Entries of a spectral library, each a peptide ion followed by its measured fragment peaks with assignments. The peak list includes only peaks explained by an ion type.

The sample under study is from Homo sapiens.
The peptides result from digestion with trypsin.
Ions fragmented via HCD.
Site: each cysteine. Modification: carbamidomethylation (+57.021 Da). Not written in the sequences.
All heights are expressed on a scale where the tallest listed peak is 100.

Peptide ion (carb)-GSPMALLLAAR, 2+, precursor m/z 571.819
188.066 <5> [b2] / 201.105 <24> [PM-CO internal] / 229.100 <22> [PM internal] / 246.155 <12> [y2] / 267.108 <16> [b3-H2O] /
285.119 <14> [b3] / 300.137 <25> [PMA internal] / 317.192 <25> [y3] / 398.148 <6> [b4-H2O] / 416.159 <18> [b4] /
430.276 <41> [y4] / 469.185 <9> [b5-H2O] / 478.291 <50> [y9²⁺] / 487.196 <19> [b5] / 512.801 <8> [y10-H2O²⁺] /
526.306 <5> [PMALL internal] / 543.360 <65> [y5] / 600.280 <10> [b6] / 656.445 <56> [y6] / 727.481 <100> [y7] /
858.520 <51> [y8] / 955.573 <28> [y9]
Confidence in the match: high, 99%